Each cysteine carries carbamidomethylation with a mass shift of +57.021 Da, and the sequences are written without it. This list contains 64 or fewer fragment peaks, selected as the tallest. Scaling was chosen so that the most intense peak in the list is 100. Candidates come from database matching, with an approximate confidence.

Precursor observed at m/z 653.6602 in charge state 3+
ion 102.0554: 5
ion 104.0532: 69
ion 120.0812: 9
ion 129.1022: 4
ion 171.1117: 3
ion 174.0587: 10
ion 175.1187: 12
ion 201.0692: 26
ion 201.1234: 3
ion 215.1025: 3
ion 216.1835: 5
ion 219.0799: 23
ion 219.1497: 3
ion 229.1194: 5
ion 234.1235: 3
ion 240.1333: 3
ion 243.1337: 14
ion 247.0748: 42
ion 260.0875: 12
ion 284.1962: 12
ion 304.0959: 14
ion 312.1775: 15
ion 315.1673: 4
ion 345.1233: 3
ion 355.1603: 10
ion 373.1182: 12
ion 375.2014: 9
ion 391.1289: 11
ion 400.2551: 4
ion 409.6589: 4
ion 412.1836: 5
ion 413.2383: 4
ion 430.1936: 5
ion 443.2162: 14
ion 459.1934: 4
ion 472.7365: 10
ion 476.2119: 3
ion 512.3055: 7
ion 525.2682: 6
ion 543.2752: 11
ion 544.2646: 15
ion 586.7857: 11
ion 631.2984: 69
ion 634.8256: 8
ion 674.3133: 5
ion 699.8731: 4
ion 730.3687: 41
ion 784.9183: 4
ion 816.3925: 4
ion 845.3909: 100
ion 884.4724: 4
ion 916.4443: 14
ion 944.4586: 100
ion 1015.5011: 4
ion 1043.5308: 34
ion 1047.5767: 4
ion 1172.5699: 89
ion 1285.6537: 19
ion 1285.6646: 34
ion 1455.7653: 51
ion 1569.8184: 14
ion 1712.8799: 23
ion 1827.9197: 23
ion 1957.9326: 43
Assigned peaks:
* 175.12 = y1 +R
* 312.18 = y2 +H
* 443.22 = y3 +M
* 544.26 = y4 +T
* 631.30 = y5 +S
* 730.37 = y6 +V
* 845.39 = y7 +D
* 944.46 = y8 +V
* 472.74 = y8^2
* 1043.53 = y9 +V
* 1172.57 = y10 +E
* 586.79 = y10^2
* 1285.65 = y11 +I
* 699.87 = y12^2 +L
* 1455.77 = y13 +G
* 784.92 = y14^2 +L
* 1712.88 = y16 +GS
* 1827.92 = y17 +D
* 247.07 = b2 +MD
* 304.10 = b3 +G
* 391.13 = b4 +S
* 674.31 = b7 +LGL
* 916.44 = b9 +IE
* 1015.50 = b10 +V
* 634.83 = y11-17^2
* 373.12 = b4-18
* 219.08 = a2
* 171.11 = internal-LG
* 201.12 = internal-SL
* 215.10 = internal-VD
* 229.12 = internal-EV
* 243.13 = internal-IE
* 260.09 = internal-DGS
* 284.20 = internal-LGL
* 315.17 = internal-GSLG
* 413.24 = internal-GLIE
* 102.06 = imm(E)
* 104.05 = imm(M)
Interpretation: MDGSLGLIEVVDVSTMHR
Estimated confidence: confident, 99%
PTMs: none
Chemical formula: C82H139N23O28S2
Explained intensity: 79%
Bond coverage: 17 of 17
From protein: Probable E3 ubiquitin-protein ligase HERC1 (HERC1, Q15751)
Location: 3555-3572
Species: Homo sapiens
Measured neutral mass: 1957.959 Da

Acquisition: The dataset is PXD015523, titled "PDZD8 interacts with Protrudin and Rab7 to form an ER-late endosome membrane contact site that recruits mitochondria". The specimen is from Homo sapiens. Conditions of this sample: strain: HCT116; material: cells; treatment: DSP crosslinking; extract: immunoprecipitation, on-bead tryptic digest. The proteins underwent trypsin digestion. The instrument was Q Exactive Plus. Peaks come from MaxQuant's processed lists, in which most multiply charged fragments are given as 1+.